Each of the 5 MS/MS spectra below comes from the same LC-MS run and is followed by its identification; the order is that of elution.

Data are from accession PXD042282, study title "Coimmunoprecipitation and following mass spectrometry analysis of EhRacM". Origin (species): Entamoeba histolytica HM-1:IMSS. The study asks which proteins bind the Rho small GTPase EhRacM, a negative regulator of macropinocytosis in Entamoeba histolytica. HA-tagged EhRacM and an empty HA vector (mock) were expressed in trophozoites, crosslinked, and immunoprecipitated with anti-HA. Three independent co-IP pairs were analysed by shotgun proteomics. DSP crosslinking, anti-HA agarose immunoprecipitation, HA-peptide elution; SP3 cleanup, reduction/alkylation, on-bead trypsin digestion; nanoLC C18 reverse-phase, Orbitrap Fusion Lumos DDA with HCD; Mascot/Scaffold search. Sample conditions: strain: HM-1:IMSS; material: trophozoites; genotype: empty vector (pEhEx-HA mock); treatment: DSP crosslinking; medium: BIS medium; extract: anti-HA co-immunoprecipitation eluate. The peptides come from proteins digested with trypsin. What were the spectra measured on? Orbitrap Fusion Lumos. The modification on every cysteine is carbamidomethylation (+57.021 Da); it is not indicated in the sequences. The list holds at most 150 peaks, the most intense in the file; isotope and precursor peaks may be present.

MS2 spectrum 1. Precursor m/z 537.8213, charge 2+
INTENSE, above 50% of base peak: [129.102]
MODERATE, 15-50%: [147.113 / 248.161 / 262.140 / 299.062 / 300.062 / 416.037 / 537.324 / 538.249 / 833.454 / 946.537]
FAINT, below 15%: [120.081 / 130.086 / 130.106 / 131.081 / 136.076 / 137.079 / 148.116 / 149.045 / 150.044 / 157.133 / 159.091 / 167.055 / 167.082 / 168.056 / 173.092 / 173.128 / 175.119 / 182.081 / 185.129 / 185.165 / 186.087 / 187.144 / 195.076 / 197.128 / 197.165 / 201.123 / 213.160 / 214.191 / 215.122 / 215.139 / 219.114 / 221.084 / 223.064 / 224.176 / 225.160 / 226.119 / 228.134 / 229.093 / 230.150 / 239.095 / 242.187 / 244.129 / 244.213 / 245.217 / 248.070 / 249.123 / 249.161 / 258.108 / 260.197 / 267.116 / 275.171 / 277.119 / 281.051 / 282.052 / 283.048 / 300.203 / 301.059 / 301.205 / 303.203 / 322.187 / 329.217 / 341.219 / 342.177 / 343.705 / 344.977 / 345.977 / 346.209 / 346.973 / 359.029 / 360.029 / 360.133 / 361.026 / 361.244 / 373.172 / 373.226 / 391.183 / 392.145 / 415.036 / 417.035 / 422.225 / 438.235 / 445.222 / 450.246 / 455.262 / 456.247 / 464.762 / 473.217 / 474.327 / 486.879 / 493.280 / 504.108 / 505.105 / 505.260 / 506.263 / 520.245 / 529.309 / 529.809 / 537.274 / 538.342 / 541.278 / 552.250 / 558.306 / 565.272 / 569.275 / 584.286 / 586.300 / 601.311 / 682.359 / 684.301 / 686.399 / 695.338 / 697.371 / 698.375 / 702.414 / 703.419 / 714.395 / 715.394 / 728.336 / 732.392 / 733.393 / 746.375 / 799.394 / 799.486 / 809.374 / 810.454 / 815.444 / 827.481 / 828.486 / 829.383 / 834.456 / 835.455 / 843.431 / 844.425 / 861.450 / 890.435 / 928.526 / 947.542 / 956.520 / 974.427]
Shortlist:
1. KIMNNLITK (prob. 0.99)
Modified residues: none
Backbone bonds with an ion: 7 of 8
Precursor neutral mass: 1073.628 Da
Order not fixed by the main ion series: none
Annotation:
147.113 y1+
248.161 y2+
361.244 y3+
474.327 y4+
702.414 y6+
833.454 y7+
946.537 y8+
242.187 b2+
373.226 b3+
601.311 b5+
714.395 b6+
827.481 b7+
928.526 b8+
464.762 b8++
129.102 y1-H2O+
130.086 y1-NH3+
230.150 y2-H2O+
815.444 y7-H2O+
224.176 b2-H2O+
225.160 b2-NH3+
584.286 b5-NH3+
697.371 b6-NH3+
810.454 b7-NH3+
214.191 a2+
686.399 a6+
799.486 a7+
529.309 precursor-NH3++
341.219 NLI internal
342.177 NNL internal
360.133 MNN internal
455.262 NNLI internal
473.217 IMNN internal
130.106 y1-H2O+ isotope
148.116 y1+ isotope
249.161 y2+ isotope
529.809 precursor-NH3++ isotope
698.375 b6-NH3+ isotope
703.419 y6+ isotope
715.394 b6+ isotope
828.486 b7+ isotope
834.456 y7+ isotope
835.455 y7+ 2nd isotope
947.542 y8+ isotope
Further peaks fit a co-eluting peptide: SCTYDQFR (2+, m/z 538.73): y1+ 175.119, b2+ 248.070, y2+ 322.187, y3+ 450.246, y4+ 565.272, y5+ 728.336, y6+ 829.383

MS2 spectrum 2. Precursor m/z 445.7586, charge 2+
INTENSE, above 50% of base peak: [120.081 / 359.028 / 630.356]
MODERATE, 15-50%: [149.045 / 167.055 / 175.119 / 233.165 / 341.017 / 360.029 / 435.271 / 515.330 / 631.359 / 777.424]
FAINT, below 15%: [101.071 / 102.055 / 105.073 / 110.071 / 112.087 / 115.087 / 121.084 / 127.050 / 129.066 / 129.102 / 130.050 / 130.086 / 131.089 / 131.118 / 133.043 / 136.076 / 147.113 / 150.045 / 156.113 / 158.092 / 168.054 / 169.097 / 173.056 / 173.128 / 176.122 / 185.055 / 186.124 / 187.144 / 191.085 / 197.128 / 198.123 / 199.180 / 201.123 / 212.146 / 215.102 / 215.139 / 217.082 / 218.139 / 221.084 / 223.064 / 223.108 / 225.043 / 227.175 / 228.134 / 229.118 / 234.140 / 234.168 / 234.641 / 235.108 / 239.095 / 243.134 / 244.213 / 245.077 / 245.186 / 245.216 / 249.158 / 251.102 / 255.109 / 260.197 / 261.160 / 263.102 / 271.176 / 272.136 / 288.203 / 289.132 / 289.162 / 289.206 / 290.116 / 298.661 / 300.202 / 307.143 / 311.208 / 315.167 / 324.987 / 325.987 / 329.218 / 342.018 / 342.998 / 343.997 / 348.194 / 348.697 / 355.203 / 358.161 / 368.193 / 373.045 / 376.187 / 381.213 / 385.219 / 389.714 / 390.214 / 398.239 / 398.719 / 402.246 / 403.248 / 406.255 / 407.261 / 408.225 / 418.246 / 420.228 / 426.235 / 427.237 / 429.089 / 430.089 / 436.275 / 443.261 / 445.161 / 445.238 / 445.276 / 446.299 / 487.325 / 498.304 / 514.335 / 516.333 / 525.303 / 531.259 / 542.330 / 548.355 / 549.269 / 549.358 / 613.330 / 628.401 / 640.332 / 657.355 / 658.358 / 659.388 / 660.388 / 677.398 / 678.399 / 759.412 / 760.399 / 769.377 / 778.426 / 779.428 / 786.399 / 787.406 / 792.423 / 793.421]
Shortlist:
1. IFDILNR (prob. 0.99)
Modified residues: none
Backbone bonds with an ion: 6 of 6
Precursor neutral mass: 889.503 Da
Order not fixed by the main ion series: none
Annotation:
175.119 y1+
289.162 y2+
402.246 y3+
515.330 y4+
630.356 y5+
777.424 y6+
261.160 b2+
376.187 b3+
158.092 y1-NH3+
272.136 y2-NH3+
385.219 y3-NH3+
498.304 y4-NH3+
613.330 y5-NH3+
759.412 y6-H2O+
760.399 y6-NH3+
233.165 a2+
348.194 a3+
199.180 IL-CO internal
201.123 DI-CO internal
227.175 IL internal
228.134 LN internal
229.118 DI internal
235.108 FD-CO internal
263.102 FD internal
112.087 imm R-NH3
120.081 imm F
121.084 imm F isotope
176.122 y1+ isotope
234.168 a2+ isotope
403.248 y3+ isotope
516.333 y4+ isotope
631.359 y5+ isotope
778.426 y6+ isotope
779.428 y6+ 2nd isotope
Further peaks fit a co-eluting peptide: KSLNVDELFIR (3+, m/z 445.25): y2+ 288.203, b3+ 329.218, y3+ 435.271, b4+ 443.261, b5+ 542.330, y4+ 548.355, b6+ 657.355, y5+ 677.398, b7+ 786.399, y6+ 792.423

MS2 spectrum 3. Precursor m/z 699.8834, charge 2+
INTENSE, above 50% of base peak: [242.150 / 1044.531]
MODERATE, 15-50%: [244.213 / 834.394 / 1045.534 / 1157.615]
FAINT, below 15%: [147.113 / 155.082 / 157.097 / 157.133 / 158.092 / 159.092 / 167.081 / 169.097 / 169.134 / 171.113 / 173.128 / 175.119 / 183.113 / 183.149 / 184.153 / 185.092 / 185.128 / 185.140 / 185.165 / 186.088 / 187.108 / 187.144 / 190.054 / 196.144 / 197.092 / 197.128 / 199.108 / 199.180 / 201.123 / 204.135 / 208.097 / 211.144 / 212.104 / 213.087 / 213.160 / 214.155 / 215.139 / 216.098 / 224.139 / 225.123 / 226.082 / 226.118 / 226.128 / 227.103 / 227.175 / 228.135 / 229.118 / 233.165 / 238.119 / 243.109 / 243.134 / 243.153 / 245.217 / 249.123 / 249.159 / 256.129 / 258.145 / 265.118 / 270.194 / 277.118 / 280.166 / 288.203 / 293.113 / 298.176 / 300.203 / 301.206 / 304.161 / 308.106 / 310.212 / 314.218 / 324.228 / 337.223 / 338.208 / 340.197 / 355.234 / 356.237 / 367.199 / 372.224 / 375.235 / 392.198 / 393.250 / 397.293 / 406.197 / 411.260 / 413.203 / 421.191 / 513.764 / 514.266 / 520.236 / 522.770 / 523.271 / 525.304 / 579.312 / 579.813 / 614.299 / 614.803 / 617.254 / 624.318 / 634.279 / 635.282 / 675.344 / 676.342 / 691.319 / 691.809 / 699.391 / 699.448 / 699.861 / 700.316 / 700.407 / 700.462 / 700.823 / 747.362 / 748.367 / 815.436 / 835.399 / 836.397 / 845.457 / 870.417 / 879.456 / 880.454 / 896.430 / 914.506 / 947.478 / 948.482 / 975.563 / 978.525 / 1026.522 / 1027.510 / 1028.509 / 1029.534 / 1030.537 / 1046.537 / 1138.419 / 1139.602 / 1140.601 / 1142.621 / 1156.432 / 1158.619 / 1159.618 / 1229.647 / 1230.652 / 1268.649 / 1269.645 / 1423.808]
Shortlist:
1. LQLPLSLNSEER (prob. 0.99)
Modified residues: none
Backbone bonds with an ion: 9 of 11
Precursor neutral mass: 1397.752 Da
Order not fixed by the main ion series: L1-Q2, S9-E10
Annotation:
175.119 y1+
304.161 y2+
520.236 y4+
634.279 y5+
747.362 y6+
834.394 y7+
947.478 y8+
1044.531 y9+
522.770 y9++
1157.615 y10+
579.312 y10++
242.150 b2+
355.234 b3+
158.092 y1-NH3+
617.254 y5-NH3+
1026.522 y9-H2O+
1027.510 y9-NH3+
513.764 y9-H2O++
1139.602 y10-H2O+
1268.649 y11-NH3+
224.139 b2-H2O+
225.123 b2-NH3+
337.223 b3-H2O+
338.208 b3-NH3+
214.155 a2+
173.128 LS-CO internal
183.113 LS-H2O internal
183.149 LP-CO internal
201.123 LS internal
211.144 LP internal
228.135 LN internal
280.166 PLS-H2O internal
298.176 PLS internal
324.228 LPL internal
411.260 LPLS internal
525.304 PLSLN internal
184.153 LP-CO internal isotope
226.128 b2-NH3+ isotope
243.153 b2+ isotope
356.237 b3+ isotope
514.266 y9-H2O++ isotope
523.271 y9++ isotope
579.813 y10++ isotope
635.282 y5+ isotope
748.367 y6+ isotope
835.399 y7+ isotope
836.397 y7+ 2nd isotope
948.482 y8+ isotope
1028.509 y9-NH3+ isotope
1045.534 y9+ isotope
1046.537 y9+ 2nd isotope
1140.601 y10-H2O+ isotope
1158.619 y10+ isotope
1159.618 y10+ 2nd isotope
1269.645 y11-NH3+ isotope

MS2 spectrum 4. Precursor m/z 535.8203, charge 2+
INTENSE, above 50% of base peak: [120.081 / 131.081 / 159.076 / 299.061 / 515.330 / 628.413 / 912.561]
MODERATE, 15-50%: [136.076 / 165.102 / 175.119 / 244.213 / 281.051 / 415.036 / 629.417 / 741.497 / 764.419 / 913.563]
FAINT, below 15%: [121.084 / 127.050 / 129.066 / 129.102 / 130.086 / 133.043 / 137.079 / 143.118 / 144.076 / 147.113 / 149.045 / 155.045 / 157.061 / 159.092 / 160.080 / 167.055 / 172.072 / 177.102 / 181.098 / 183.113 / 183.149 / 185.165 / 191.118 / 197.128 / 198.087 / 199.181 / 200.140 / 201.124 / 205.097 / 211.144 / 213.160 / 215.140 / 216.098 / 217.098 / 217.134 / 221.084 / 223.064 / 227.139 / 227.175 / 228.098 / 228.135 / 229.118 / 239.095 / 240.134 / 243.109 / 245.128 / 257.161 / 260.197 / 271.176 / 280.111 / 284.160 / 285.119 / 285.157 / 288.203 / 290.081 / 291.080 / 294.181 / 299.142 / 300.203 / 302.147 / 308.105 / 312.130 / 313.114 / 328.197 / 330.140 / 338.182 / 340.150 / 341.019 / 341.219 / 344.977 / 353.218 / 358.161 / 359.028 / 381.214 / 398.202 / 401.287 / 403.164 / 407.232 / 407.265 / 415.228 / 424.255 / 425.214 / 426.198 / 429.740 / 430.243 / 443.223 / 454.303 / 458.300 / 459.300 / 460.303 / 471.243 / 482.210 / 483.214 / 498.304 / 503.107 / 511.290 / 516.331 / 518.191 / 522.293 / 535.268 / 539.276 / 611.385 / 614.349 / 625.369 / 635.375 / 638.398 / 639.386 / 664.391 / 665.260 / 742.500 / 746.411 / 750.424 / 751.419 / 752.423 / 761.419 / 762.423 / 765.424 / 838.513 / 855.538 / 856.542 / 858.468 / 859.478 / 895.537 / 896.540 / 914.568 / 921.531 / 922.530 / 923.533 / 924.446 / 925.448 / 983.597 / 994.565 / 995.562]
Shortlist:
1. SAGNLLNLIR (prob. 0.99)
Modified residues: none
Backbone bonds with an ion: 9 of 9
Precursor neutral mass: 1069.626 Da
Order not fixed by the main ion series: none
Annotation:
175.119 y1+
288.203 y2+
401.287 y3+
515.330 y4+
628.413 y5+
741.497 y6+
855.538 y7+
912.561 y8+
983.597 y9+
159.076 b2+
216.098 b3+
330.140 b4+
443.223 b5+
271.176 y2-NH3+
498.304 y4-NH3+
611.385 y5-NH3+
838.513 y7-NH3+
895.537 y8-NH3+
198.087 b3-H2O+
312.130 b4-H2O+
313.114 b4-NH3+
425.214 b5-H2O+
426.198 b5-NH3+
539.276 b6-NH3+
131.081 a2+
302.147 a4+
415.228 a5+
129.066 AG internal
144.076 GN-CO internal
172.072 GN internal
199.181 LL-CO internal
200.140 NL-CO internal
227.175 LL internal
228.135 NL internal
243.109 AGN internal
285.157 GNL internal
341.219 NLL internal
454.303 LLNL internal
160.080 b2+ isotope
516.331 y4+ isotope
629.417 y5+ isotope
742.500 y6+ isotope
856.542 y7+ isotope
896.540 y8-NH3+ isotope
913.563 y8+ isotope
914.568 y8+ 2nd isotope

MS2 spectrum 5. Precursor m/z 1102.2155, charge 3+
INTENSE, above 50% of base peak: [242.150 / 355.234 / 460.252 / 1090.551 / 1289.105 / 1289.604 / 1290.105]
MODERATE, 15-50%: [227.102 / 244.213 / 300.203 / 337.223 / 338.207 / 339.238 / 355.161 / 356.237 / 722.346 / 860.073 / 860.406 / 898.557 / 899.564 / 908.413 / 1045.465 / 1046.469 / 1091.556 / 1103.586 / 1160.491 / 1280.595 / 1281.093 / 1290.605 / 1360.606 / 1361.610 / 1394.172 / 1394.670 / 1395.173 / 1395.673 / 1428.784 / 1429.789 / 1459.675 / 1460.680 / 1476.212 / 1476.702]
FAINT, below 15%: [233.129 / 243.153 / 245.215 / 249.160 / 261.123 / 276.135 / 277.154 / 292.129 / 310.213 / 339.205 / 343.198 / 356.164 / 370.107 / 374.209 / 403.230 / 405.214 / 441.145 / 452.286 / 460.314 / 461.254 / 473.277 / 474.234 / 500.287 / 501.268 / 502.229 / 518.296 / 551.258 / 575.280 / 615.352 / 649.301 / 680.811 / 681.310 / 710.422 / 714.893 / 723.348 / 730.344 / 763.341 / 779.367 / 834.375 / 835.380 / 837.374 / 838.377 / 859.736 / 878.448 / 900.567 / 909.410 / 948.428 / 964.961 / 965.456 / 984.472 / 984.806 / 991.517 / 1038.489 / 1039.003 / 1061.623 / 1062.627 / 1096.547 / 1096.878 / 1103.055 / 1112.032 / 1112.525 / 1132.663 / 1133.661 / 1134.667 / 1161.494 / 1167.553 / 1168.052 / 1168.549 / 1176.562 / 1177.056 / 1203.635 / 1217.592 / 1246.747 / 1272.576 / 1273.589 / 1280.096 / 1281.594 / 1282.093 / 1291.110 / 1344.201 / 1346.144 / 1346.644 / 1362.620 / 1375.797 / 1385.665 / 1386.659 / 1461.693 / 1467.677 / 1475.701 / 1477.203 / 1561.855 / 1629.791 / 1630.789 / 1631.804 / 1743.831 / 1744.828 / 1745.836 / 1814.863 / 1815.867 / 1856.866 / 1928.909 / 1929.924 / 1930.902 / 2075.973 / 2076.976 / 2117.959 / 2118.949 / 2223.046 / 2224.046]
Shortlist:
1. QLIYPIPEQFFNANGIVSIDHADFDGVER (prob. 0.99)
Modified residues: none
Backbone bonds with an ion: 22 of 28
Precursor neutral mass: 3303.625 Da
Order not fixed by the main ion series: Q1-L2, P7-Q9, G15-I16, V27-R29
Annotation:
403.230 y3+
460.252 y4+
575.280 y5+
722.346 y6+
837.374 y7+
908.413 y8+
1045.465 y9+
1160.491 y10+
1273.589 y11+
1360.606 y12+
680.811 y12++
1459.675 y13+
730.344 y13++
1629.791 y15+
1743.831 y16+
1814.863 y17+
1928.909 y18+
964.961 y18++
2075.973 y19+
1038.489 y19++
2223.046 y20+
1112.032 y20++
1289.105 y23++
1394.172 y25++
1475.701 y26++
242.150 b2+
355.234 b3+
518.296 b4+
615.352 b5+
1167.553 y21-NH3++
1280.096 y23-H2O++
1280.595 y23-NH3++
1385.665 y25-NH3++
337.223 b3-H2O+
338.207 b3-NH3+
500.287 b4-H2O+
501.268 b4-NH3+
710.422 b6-H2O+
1096.547 precursor-NH3+++
227.102 PE internal
233.129 YP-CO internal
249.160 IY-CO internal
261.123 YP internal
276.135 QF internal
277.154 IY internal
355.161 PEQ internal
374.209 IYP internal
502.229 PEQF internal
649.301 PEQFF internal
763.341 PEQFFN internal
243.153 b2+ isotope
356.164 PEQ internal isotope
356.237 b3+ isotope
461.254 y4+ isotope
681.310 y12++ isotope
723.348 y6+ isotope
838.377 y7+ isotope
909.410 y8+ isotope
965.456 y18++ isotope
1046.469 y9+ isotope
1096.878 precursor-NH3+++ isotope
1112.525 y20++ isotope
1161.494 y10+ isotope
1168.052 y21-NH3++ isotope
1168.549 y21-NH3++ 2nd isotope
1281.093 y23-NH3++ isotope
1281.594 y23-NH3++ 2nd isotope
1282.093 y23-NH3++ 3rd isotope
1289.604 y23++ isotope
1290.105 y23++ 2nd isotope
1290.605 y23++ 3rd isotope
1361.610 y12+ isotope
1362.620 y12+ 2nd isotope
1394.670 y25++ isotope
1395.173 y25++ 2nd isotope
1395.673 y25++ 3rd isotope
1460.680 y13+ isotope
1461.693 y13+ 2nd isotope
1476.212 y26++ isotope
1476.702 y26++ 2nd isotope
1477.203 y26++ 3rd isotope
1630.789 y15+ isotope
1631.804 y15+ 2nd isotope
1744.828 y16+ isotope
1745.836 y16+ 2nd isotope
1815.867 y17+ isotope
1929.924 y18+ isotope
2076.976 y19+ isotope
2224.046 y20+ isotope